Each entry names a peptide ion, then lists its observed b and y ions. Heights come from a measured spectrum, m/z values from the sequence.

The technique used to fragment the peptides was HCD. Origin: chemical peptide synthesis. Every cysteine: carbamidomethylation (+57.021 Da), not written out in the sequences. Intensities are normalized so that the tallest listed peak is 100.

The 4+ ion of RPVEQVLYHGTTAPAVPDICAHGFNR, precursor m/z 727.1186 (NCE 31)
175.119 29 y1
289.162 11 y2
315.659 9 y5^2+
351.178 2 y6^2+
355.203 1 b6^2+
411.745 1 b7^2+
436.230 11 y3
482.272 1 b4
487.735 6 y8^2+
493.252 13 y4
545.248 3 y9^2+
590.317 9 b10^2+
593.775 51 y10^2+
606.328 3 b17^3+
610.331 3 b5
630.311 16 y5
640.841 8 b11^2+
640.976 6 y18^3+
644.671 1 b18^3+
678.828 3 y12^2+
682.365 23 b19^3+
691.365 16 b12^2+
695.330 10 y19^3+
701.348 10 y6
709.399 31 b6
726.883 100 b13^2+
733.025 1 y20^3+
759.388 1 b21^3+
810.928 29 b15^2+
822.483 9 b7
860.462 20 b16^2+
861.378 24 y7
892.431 2 y17^2+
966.502 19 b18^2+
974.463 8 y8
985.547 15 b8
1023.044 1 b19^2+
1042.492 5 y19^2+
1089.489 5 y9
1122.605 3 b9
1186.542 33 y10
1280.675 1 b11
1285.611 1 y11
1381.722 1 b12
1452.759 2 b13
1453.700 2 y13

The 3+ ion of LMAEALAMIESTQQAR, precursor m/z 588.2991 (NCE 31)
175.119 20 y1
245.132 20 b2
246.156 15 y2
251.640 1 y4^2+
316.169 8 b3
345.680 2 y6^2+
374.215 18 y3
445.212 7 b4
502.273 33 y4
516.249 20 b5
532.264 1 y9^2+
603.321 25 y5
629.333 10 b6
690.353 79 y6
700.370 48 b7
819.396 100 y7
825.403 1 y15^2+
831.410 17 b8
932.480 16 y8
944.494 3 b9
1063.520 10 y9
1073.537 3 b10
1134.557 8 y10
1247.641 1 y11

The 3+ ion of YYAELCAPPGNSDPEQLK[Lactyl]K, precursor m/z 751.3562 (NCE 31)
147.113 82 y1
327.134 33 b2
347.229 38 y2
359.211 4 y5^2+
398.171 21 b3
407.737 60 y6^2+
460.313 30 y3
465.251 9 y7^2+
527.214 32 b4
588.372 27 y4
640.298 11 b5
642.825 18 y11^2+
691.352 100 y12^2+
717.414 7 y5
726.870 3 y13^2+
814.467 93 y6
929.494 17 y7
1016.526 7 y8
1044.999 1 y18^2+
1065.471 8 b9
1122.492 2 b10
1130.569 16 y9
1187.590 6 y10
1284.643 21 y11
1381.696 7 y12

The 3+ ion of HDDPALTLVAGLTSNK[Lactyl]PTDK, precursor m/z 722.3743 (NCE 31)
127.050 6 b2^2+
147.113 89 y1
233.090 3 b4^2+
253.093 7 b2
262.140 12 y2
268.609 4 b5^2+
325.151 2 b6^2+
363.187 12 y3
368.120 9 b3
375.674 13 b7^2+
432.217 21 b8^2+
460.240 100 y4
481.743 12 y8^2+
481.751 12 b9^2+
517.269 29 b10^2+
536.210 13 b5
538.285 22 y9^2+
545.780 1 b11^2+
602.314 9 y11^2+
602.322 9 b12^2+
649.294 29 b6
652.846 4 b13^2+
660.356 29 y5
750.342 45 b7
774.399 17 y6
861.431 38 y7
863.426 65 b8
962.479 100 y8
962.494 100 b9
1033.531 12 b10
1075.563 12 y9
1090.553 35 b11
1132.584 51 y10
1203.622 14 y11
1203.637 14 b12
1302.690 16 y12

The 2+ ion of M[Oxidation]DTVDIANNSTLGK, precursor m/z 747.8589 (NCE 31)
147.113 36 y1
204.134 31 y2
263.070 100 b2
317.218 21 y3
364.117 47 b3
402.714 3 y8^2+
418.266 6 y4
463.186 9 b4
505.298 9 y5
578.213 23 b5
619.341 20 y6
674.341 6 y13^2+
691.297 7 b6
733.384 17 y7
762.334 1 b7
804.421 71 y8
917.505 32 y9
1032.532 62 y10
1077.452 1 b10
1131.600 16 y11
1232.648 8 y12
1347.675 2 y13

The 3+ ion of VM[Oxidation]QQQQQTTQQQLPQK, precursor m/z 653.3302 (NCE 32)
138.089 1 y2^2+
147.113 11 y1
247.111 25 b2
275.171 8 y2
371.216 2 y6^2+
372.224 100 y3
375.170 12 b3
435.246 1 y7^2+
485.308 19 y4
485.769 1 y8^2+
503.228 18 b4
600.323 1 y10^2+
613.367 11 y5
631.287 14 b5
664.352 2 y11^2+
741.425 14 y6
759.345 10 b6
792.410 2 y13^2+
856.440 1 y14^2+
869.484 13 y7
887.404 4 b7
970.532 14 y8
988.452 1 b8
1071.579 14 y9
1199.638 4 y10
1217.558 1 b10
1327.696 1 y11
1586.759 1 b13

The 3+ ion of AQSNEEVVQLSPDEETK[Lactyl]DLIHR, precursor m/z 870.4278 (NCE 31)
175.119 72 y1
200.103 100 b2
287.135 16 b3
312.178 52 y2
425.262 6 y3
477.772 1 y7^2+
530.221 22 b5
538.346 15 y4
542.293 14 y8^2+
606.815 10 y9^2+
653.373 9 y5
659.263 13 b6
664.328 2 y10^2+
712.854 60 y11^2+
756.370 65 y12^2+
758.332 4 b7
812.912 30 y13^2+
857.400 12 b8
876.942 16 y14^2+
926.476 11 y15^2+
954.537 26 y7
976.010 24 y16^2+
1036.469 5 b18^2+
1040.531 8 y17^2+
1083.579 31 y8
1212.622 12 y9
1327.649 4 y10
1424.702 82 y11
1511.734 44 y12
1526.697 3 b14
1624.818 6 y13

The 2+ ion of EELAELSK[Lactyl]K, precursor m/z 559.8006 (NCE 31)
147.113 70 y1
259.092 82 b2
274.176 3 y4^2+
347.229 48 y2
430.758 6 y7^2+
434.261 64 y3
547.345 76 y4
676.388 100 y5
685.340 2 b6
747.425 83 y6
860.509 40 y7
972.488 5 b8

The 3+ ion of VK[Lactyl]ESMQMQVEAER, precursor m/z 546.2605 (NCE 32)
175.119 93 y1
188.103 6 y3^2+
300.192 26 b2
304.162 5 y2
324.157 25 b5^2+
375.199 27 y3
388.186 13 b6^2+
429.234 34 b3
453.707 8 b7^2+
504.241 100 y4
516.266 21 b4
603.310 87 y5
647.307 24 b5
731.368 50 y6
775.365 49 b6
862.409 31 y7
906.406 6 b7
990.467 10 y8
1034.464 1 b8

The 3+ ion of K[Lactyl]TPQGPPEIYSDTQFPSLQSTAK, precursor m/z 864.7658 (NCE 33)
147.113 7 y1
218.150 4 y2
302.171 12 b2
319.198 3 y3
341.182 3 b6^2+
389.708 2 b7^2+
399.224 1 b3
406.230 13 y4
416.232 15 y8^2+
454.230 4 b8^2+
489.766 4 y9^2+
510.772 2 b9^2+
527.282 10 b4
534.288 9 y5
584.304 10 b5
647.372 6 y6
681.357 3 b6
734.404 12 y7
743.857 2 b13^2+
831.457 100 y8
843.423 9 y15^2+
907.452 14 b8
978.525 42 y9
1004.997 2 y18^2+
1020.536 19 b9
1106.584 7 y10
1146.063 2 y21^2+
1183.599 5 b10
1207.632 5 y11
1322.659 5 y12
1409.691 6 y13
1486.706 1 b13
1572.754 3 y14

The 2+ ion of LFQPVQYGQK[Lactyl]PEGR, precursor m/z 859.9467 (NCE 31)
175.119 16 y1
232.140 23 y2
261.160 42 b2
361.183 4 y3
389.218 28 b3
422.220 4 y7^2+
458.236 82 y4
486.271 6 b4
567.781 4 y9^2+
585.340 6 b5
617.315 2 y10^2+
631.332 1 b10^2+
658.352 14 y5
665.841 20 y11^2+
713.398 1 b6
729.870 3 y12^2+
744.380 1 b12^2+
786.410 16 y6
843.432 60 y7
876.461 2 b7
933.483 2 b8
1006.495 52 y8
1061.542 1 b9
1134.554 40 y9
1233.622 12 y10
1261.658 1 b10
1330.675 100 y11
1458.734 2 y12